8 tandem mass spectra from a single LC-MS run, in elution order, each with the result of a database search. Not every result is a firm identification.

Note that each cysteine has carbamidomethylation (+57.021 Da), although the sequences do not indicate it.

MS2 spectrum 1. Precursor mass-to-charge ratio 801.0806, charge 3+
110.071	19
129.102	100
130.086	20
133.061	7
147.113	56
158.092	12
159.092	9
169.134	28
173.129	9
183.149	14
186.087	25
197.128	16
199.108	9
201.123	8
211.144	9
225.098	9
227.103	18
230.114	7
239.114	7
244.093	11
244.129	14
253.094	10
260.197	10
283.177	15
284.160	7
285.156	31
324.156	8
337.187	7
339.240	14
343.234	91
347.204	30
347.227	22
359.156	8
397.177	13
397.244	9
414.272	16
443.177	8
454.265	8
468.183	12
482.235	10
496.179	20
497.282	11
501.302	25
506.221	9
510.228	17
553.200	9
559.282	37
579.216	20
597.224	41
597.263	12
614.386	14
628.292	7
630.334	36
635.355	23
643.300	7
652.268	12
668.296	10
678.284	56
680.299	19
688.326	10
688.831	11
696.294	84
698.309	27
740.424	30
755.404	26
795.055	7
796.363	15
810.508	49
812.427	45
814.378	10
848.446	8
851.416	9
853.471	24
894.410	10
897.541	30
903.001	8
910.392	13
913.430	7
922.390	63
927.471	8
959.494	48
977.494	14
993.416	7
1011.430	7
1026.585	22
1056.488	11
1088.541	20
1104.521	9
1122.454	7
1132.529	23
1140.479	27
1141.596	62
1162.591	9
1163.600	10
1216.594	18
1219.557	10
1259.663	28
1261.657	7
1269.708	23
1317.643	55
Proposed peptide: DQDHTVPEPLKN[+0.9840]ESPVISAPVK
Confidence: very strong
Mods: deamidation on N12
Mass error: +1.1 ppm
Explained intensity: 57%
Protein match: Microtubule-associated protein 6 (MAP6, Q96JE9)
Measured neutral mass: 2400.220 Da
Assignments: 110.07 = imm(H), 129.10 = y1-H2O, 130.09 = y1-NH3, 147.11 = y1, 169.13 = int(VP-CO), 173.13 = int(TV-CO), 183.15 = int(PL-CO), 197.13 = int(VP), 199.11 = int(PE-CO), 201.12 = int(TV), 211.14 = int(PL), 225.10 = int(DH-CO), 227.10 = int(PE), 239.11 = int(HT), 244.09 = b2, 244.13 = int(KN[+0.9840]), 253.09 = int(DH), 284.16 = int(SPV), 324.16 = int(PEP), 339.24 = int(PLK), 343.23 = y3, 397.18 = b7²⁺, 397.24 = y4-NH3, 414.27 = y4, 454.27 = int(PLKN[+0.9840]), 468.18 = a4, 496.18 = b4, 501.30 = y5, 510.23 = b9²⁺, 579.22 = b5-H2O, 597.22 = b5, 614.39 = y6, 635.36 = y12²⁺, 668.30 = a6, 678.28 = b6-H2O, 688.33 = b12²⁺, 688.83 = b12²⁺ M+1, 696.29 = b6, 740.42 = y14²⁺, 796.36 = b14²⁺, 810.51 = y8, 853.47 = y16²⁺, 897.54 = y9, 903.00 = y17²⁺, 922.39 = b8, 1026.59 = y10, 1132.53 = b10, 1269.71 = y12

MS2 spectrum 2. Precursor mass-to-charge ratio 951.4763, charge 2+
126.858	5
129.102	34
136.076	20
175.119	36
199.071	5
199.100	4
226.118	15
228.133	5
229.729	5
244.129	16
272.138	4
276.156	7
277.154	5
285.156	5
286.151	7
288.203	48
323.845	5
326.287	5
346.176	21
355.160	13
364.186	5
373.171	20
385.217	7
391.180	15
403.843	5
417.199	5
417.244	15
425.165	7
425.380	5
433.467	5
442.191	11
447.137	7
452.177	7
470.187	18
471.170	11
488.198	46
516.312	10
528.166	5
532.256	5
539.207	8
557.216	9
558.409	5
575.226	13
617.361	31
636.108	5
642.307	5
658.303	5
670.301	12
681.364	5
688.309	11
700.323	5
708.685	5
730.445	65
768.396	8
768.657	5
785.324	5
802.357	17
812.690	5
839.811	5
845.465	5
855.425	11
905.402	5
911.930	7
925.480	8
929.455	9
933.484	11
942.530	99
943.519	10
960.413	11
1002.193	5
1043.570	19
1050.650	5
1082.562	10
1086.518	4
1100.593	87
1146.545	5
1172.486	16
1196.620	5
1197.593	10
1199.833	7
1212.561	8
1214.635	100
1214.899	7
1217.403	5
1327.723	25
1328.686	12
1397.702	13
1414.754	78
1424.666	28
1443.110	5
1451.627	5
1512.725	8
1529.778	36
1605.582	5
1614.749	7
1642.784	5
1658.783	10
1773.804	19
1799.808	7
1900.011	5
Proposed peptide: KDEN[+0.9840]SINGTPDITVEIR
Confidence: very strong
Mods: deamidation on N4
Mass error: +0.1 ppm
Explained intensity: 62%
Protein match: Glycogen debranching enzyme (AGL, P35573)
Measured neutral mass: 1900.938 Da
Assignments: 175.12 = y1, 226.12 = b2-H2O, 228.13 = int(IN), 244.13 = b2, 285.16 = int(ING), 288.20 = y2, 355.16 = b3-H2O, 373.17 = b3, 417.24 = y3, 447.14 = int(DEN[+0.9840]S), 470.19 = b4-H2O, 471.17 = b4-NH3, 488.20 = b4, 516.31 = y4, 557.22 = b5-H2O, 575.23 = b5, 617.36 = y5, 670.30 = b6-H2O, 688.31 = b6, 730.45 = y6, 785.32 = b7-NH3, 802.36 = b7, 845.47 = y7, 942.53 = y8, 1043.57 = y9, 1100.59 = y10, 1196.62 = y11-H2O, 1214.64 = y11, 1327.72 = y12, 1414.75 = y13, 1529.78 = y14, 1614.75 = b15

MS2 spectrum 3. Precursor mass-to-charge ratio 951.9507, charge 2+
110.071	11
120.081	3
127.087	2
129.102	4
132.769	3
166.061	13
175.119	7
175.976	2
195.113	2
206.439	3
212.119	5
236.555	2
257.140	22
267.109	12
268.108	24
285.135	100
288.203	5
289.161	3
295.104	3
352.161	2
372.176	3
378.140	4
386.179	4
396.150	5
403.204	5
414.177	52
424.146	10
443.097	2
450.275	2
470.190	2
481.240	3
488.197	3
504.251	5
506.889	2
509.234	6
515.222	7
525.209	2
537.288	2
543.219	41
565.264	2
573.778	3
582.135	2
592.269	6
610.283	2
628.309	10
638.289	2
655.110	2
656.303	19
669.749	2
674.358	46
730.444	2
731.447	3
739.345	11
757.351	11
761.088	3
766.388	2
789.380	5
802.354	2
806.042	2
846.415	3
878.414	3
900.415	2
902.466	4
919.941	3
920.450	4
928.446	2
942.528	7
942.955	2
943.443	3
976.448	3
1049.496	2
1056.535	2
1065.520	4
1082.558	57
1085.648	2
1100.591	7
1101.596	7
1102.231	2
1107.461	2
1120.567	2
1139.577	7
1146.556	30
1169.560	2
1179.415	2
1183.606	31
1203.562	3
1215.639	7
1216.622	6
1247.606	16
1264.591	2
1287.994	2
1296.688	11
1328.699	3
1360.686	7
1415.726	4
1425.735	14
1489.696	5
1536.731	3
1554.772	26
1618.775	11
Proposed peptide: FHEEITPM[+15.9949]LDGITNNR
Confidence: very strong
Mods: oxidation on M8
Mass error: -3.8 ppm
Explained intensity: 75%
Protein match: Rod cGMP-specific 3',5'-cyclic phosphodiesterase subunit alpha (PDE6A, P16499)
Measured neutral mass: 1901.887 Da
Assignments: 110.07 = imm(H), 120.08 = imm(F), 175.12 = y1, 257.14 = a2, 267.11 = int(HE), 285.14 = b2, 289.16 = y2, 372.18 = int(EEI), 378.14 = int(HEE-H2O), 386.18 = a3, 396.15 = int(HEE), 403.20 = y3, 414.18 = b3, 504.25 = y4, 509.23 = int(HEEI), 515.22 = a4, 525.21 = b4-H2O, 543.22 = b4, 565.26 = y10-NH3²⁺, 573.78 = y10²⁺, 628.31 = a5, 638.29 = b5-H2O, 656.30 = b5, 674.36 = y6, 739.35 = b6-H2O, 757.35 = b6, 789.38 = y7, 846.42 = y15-CH4SO²⁺, 878.41 = y15²⁺, 902.47 = y8, 942.96 = p-H2O²⁺, 943.44 = p-NH3²⁺, 1049.50 = y9, 1082.56 = y10-CH4SO, 1146.56 = y10, 1183.61 = y11-CH4SO, 1247.61 = y11, 1296.69 = y12-CH4SO, 1360.69 = y12, 1425.74 = y13-CH4SO, 1554.77 = y14-CH4SO, 1618.78 = y14

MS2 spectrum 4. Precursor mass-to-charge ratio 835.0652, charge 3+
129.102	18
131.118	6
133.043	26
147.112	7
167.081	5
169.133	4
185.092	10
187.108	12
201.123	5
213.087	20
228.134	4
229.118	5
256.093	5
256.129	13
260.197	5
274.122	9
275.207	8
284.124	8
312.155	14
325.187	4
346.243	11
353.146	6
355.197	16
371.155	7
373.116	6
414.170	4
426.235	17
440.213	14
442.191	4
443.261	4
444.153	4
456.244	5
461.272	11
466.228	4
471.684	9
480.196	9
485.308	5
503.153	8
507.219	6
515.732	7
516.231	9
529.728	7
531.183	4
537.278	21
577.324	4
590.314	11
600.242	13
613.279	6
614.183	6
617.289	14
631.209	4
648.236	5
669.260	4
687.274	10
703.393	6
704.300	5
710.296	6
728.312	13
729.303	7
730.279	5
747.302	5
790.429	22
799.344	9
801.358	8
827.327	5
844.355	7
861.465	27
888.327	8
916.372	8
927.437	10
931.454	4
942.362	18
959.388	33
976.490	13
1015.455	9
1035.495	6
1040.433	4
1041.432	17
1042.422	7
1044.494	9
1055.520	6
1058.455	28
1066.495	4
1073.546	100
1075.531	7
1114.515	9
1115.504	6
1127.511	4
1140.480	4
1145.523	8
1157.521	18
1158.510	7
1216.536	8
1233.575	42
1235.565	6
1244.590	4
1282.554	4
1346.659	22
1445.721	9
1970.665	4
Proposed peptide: DPVQ[+0.9840]CSRDVVICPDASLEDAKK
Confidence: moderate
Not ruled out: DPVQCSR[+0.9840]DVVICPDASLEDAKK (very weak)
Too few site-determining ions to place the modification firmly.
Protein match: Parkinson disease protein 7 (PARK7, Q99497)
Measured neutral mass: 2502.174 Da
Assignments (best match): 129.10 = y1-H2O, 133.04 = imm(C(cam)), 147.11 = y1, 185.09 = a2, 201.12 = int(SL), 213.09 = b2, 229.12 = int(VQ[+0.9840]), 274.12 = int(IC), 275.21 = y2, 284.12 = int(PDA), 312.16 = b3, 346.24 = y3, 371.16 = int(PDAS), 373.12 = int(CPD), 414.17 = b7-NH3²⁺, 443.26 = y4-H2O, 444.15 = int(CPDA), 461.27 = y4, 471.68 = b8-NH3²⁺, 480.20 = b8²⁺, 529.73 = b9²⁺, 537.28 = y10²⁺, 590.31 = y5, 613.28 = int(PDASLE), 617.29 = y11²⁺, 703.39 = y6, 790.43 = y7, 827.33 = b7-NH3, 844.36 = b7, 861.47 = y8, 942.36 = b8-NH3, 959.39 = b8, 976.49 = y9, 1040.43 = b9-H2O, 1041.43 = b9-NH3, 1058.46 = b9, 1073.55 = y10, 1157.52 = b10, 1216.54 = y11-NH3, 1233.58 = y11, 1346.66 = y12, 1445.72 = y13

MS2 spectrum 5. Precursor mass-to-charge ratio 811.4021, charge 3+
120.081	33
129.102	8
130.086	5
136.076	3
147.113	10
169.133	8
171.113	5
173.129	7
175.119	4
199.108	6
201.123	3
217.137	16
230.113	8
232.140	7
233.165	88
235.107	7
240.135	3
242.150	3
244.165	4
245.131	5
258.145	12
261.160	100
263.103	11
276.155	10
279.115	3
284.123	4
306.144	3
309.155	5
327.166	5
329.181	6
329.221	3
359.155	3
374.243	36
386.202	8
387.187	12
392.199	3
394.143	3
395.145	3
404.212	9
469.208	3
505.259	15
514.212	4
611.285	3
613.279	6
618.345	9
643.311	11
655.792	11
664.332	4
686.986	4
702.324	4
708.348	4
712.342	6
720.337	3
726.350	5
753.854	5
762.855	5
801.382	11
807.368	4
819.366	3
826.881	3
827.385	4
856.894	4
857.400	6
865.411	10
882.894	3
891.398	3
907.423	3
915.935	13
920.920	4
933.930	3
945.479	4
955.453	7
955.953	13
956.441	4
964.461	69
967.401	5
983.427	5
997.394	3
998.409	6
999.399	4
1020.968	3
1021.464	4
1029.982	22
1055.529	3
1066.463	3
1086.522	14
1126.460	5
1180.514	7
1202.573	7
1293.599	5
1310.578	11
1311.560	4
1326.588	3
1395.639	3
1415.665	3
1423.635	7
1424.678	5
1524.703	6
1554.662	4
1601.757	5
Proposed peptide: FIIMPTQGEGRPCPTELTQEK
Confidence: very strong
Mods: only the fixed ones
Mass error: -1.3 ppm
Explained intensity: 60%
Protein match: Thrombospondin type-1 domain-containing protein 7B (THSD7B, Q9C0I4)
Measured neutral mass: 2431.184 Da
Assignments: 120.08 = imm(F), 129.10 = y1-H2O, 130.09 = y1-NH3, 147.11 = y1, 171.11 = int(PT-CO), 199.11 = int(PT), 217.14 = int(IM-CO), 230.11 = int(TQ), 233.17 = a2, 245.13 = int(IM), 258.15 = y2-H2O, 261.16 = b2, 276.16 = y2, 309.16 = int(PTQ-H2O), 327.17 = int(PTQ), 359.16 = int(TQE), 374.24 = b3, 386.20 = y3-H2O, 387.19 = y3-NH3, 404.21 = y3, 505.26 = y4, 618.35 = y5, 686.99 = y18³⁺, 708.35 = y12²⁺, 801.38 = y14²⁺, 856.89 = y15-NH3²⁺, 857.40 = y15-NH3²⁺ M+1, 865.41 = y15²⁺, 907.42 = y16-NH3²⁺, 915.94 = y16²⁺, 945.48 = y8, 955.95 = b17-NH3²⁺, 1020.97 = y18-H2O²⁺, 1021.46 = y18-NH3²⁺, 1029.98 = y18²⁺, 1086.52 = y19²⁺, 1202.57 = y10, 1601.76 = y14

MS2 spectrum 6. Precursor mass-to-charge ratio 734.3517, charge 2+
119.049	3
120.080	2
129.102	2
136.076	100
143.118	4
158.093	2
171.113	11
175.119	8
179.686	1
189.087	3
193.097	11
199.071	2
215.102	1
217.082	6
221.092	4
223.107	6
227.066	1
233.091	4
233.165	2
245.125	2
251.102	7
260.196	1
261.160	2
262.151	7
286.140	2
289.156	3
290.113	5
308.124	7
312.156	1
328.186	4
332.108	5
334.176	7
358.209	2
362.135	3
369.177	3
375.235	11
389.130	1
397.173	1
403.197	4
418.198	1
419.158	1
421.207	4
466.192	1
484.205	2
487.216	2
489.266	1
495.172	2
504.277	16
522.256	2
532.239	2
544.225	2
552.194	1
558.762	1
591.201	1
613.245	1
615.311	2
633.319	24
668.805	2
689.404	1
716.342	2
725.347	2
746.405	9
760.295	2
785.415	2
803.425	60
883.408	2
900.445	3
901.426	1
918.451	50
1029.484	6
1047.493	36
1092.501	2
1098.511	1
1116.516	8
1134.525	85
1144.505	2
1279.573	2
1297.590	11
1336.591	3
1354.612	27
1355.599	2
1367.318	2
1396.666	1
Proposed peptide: LGYSEDGLEELSR
Confidence: very strong
Mods: none
Mass error: -0.0 ppm
Explained intensity: 90%
Protein match: Leucine-rich repeat, immunoglobulin-like domain and transmembrane domain-containing protein 1 (LRIT1, Q9P2V4)
Measured neutral mass: 1466.689 Da
Assignments: 136.08 = imm(Y), 143.12 = a2, 158.09 = y1-NH3, 171.11 = b2, 175.12 = y1, 189.09 = int(SE-CO), 193.10 = int(GY-CO), 199.07 = int(SE-H2O), 217.08 = int(SE), 221.09 = int(GY), 223.11 = int(YS-CO), 233.09 = int(YS-H2O), 245.13 = y2-NH3, 251.10 = int(YS), 262.15 = y2, 286.14 = int(DGL), 290.11 = int(GYS-H2O), 308.12 = int(GYS), 332.11 = int(SED), 334.18 = b3, 358.21 = y3-NH3, 375.24 = y3, 389.13 = int(SEDG), 403.20 = b4-H2O, 421.21 = b4, 495.17 = int(YSED), 504.28 = y4, 532.24 = b5-H2O, 558.76 = y10-H2O²⁺, 615.31 = y5-H2O, 633.32 = y5, 668.81 = y12-H2O²⁺, 725.35 = p-H2O²⁺, 746.41 = y6, 785.42 = y7-H2O, 803.43 = y7, 900.45 = y8-H2O, 901.43 = y8-NH3, 918.45 = y8, 1029.48 = y9-H2O, 1047.49 = y9, 1116.52 = y10-H2O, 1134.53 = y10, 1279.57 = y11-H2O, 1297.59 = y11, 1336.59 = y12-H2O, 1354.61 = y12

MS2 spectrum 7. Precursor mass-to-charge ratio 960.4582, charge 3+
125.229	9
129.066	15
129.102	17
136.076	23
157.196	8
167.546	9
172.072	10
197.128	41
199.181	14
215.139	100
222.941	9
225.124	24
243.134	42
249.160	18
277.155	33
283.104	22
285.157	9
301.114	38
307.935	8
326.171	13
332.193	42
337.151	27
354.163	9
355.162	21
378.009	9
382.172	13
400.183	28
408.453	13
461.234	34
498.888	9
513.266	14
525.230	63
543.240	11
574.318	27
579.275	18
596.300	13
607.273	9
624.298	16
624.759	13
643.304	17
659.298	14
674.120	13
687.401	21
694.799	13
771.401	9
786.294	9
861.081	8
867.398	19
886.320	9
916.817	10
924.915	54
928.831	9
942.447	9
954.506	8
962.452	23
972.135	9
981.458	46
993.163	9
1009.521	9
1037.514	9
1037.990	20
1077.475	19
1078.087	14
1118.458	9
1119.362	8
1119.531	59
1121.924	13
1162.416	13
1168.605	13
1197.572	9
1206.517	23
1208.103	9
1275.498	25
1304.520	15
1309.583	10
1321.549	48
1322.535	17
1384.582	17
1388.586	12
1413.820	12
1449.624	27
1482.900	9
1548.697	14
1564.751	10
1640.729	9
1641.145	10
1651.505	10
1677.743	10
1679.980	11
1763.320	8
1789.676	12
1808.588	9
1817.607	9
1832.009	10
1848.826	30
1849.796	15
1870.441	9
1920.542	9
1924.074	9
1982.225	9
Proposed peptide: EIENGVYLIN[+0.9840]GQVKDEDCDLLEGQK
Confidence: very strong
Mods: deamidation on N10
Mass error: -0.5 ppm
Explained intensity: 56%
Protein match: Protein odr-4 homolog (ODR4, Q5SWX8)
Measured neutral mass: 2878.353 Da
Assignments: 129.10 = y1-H2O, 136.08 = imm(Y), 172.07 = int(NG), 215.14 = a2, 225.12 = b2-H2O, 243.13 = b2, 249.16 = int(YL-CO), 277.16 = int(YL), 283.10 = int(ENG-H2O), 285.16 = int(GQV), 301.11 = int(ENG), 332.19 = y3, 354.16 = b3-H2O, 400.18 = int(ENGV), 461.23 = y4, 525.23 = b5-H2O, 543.24 = b5, 574.32 = y5, 624.30 = b6-H2O, 687.40 = y6, 771.40 = b14-NH3²⁺, 867.40 = y15²⁺, 924.92 = y16²⁺, 962.45 = y8, 981.46 = y17²⁺, 1037.99 = y18²⁺, 1077.48 = y9, 1119.53 = y19²⁺, 1197.57 = y21²⁺, 1206.52 = y10, 1304.52 = y11-NH3, 1321.55 = y11, 1449.62 = y12, 1548.70 = y13, 1848.83 = y16

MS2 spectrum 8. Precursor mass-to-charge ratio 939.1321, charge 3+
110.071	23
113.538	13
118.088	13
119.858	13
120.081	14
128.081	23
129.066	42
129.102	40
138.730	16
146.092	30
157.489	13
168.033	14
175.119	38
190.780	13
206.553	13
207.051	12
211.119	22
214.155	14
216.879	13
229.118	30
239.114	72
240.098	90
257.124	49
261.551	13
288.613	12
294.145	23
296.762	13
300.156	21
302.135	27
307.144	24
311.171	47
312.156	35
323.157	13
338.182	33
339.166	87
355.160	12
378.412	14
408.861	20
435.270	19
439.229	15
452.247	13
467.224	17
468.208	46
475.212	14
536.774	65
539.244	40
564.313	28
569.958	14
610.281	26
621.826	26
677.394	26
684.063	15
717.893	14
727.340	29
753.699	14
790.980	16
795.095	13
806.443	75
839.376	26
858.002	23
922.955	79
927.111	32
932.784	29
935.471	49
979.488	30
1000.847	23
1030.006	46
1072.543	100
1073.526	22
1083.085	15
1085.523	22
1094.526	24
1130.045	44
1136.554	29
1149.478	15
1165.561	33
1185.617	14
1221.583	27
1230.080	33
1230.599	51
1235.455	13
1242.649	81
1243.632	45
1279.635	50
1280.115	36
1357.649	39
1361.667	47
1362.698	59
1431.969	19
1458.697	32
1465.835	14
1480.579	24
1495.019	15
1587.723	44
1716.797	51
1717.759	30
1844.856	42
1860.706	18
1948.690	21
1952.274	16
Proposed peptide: QQVEAAETIKEETDGLHEELEFIR with an M+1 precursor
Confidence: strong
Mods: none
Explained intensity: 57%
Protein match: Microtubule-actin cross-linking factor 1, isoforms 6/7 (MACF1, O94854)
Measured neutral mass: 2814.374 Da (M+1 peak)
Assignments: 110.07 = imm(H), 120.08 = imm(F), 175.12 = y1, 229.12 = int(VE), 239.11 = b2-H2O, 240.10 = b2-NH3, 257.12 = b2, 300.16 = int(VEA), 302.14 = int(AET), 338.18 = b3-H2O, 339.17 = b3-NH3, 435.27 = y3, 467.22 = b4-H2O, 468.21 = b4-NH3, 536.77 = y8²⁺, 539.24 = b5-NH3, 564.31 = y4, 610.28 = b6-NH3, 621.83 = y10²⁺, 677.39 = y5, 806.44 = y6, 839.38 = b8-H2O, 922.96 = y15²⁺, 932.78 = p-H2O³⁺, 935.47 = y7, 979.49 = y16²⁺, 1030.01 = y17²⁺, 1072.54 = y8, 1085.52 = y18-H2O²⁺, 1094.53 = y18²⁺, 1130.05 = y19²⁺, 1165.56 = y20²⁺, 1185.62 = y9, 1221.58 = y21-NH3²⁺, 1230.08 = y21²⁺, 1242.65 = y10, 1279.64 = y22²⁺, 1357.65 = y11, 1458.70 = y12, 1716.80 = y14, 1844.86 = y15

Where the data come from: Sample from Homo sapiens. Conditions of this sample: clinical group: histologically normal; time: adult; material: retina; extract: basic reversed-phase peptide fractionation; method: basic reversed-phase fractionation, LTQ Orbitrap Elite; fraction: 23. The protease used was trypsin. Fragment ions were generated by HCD.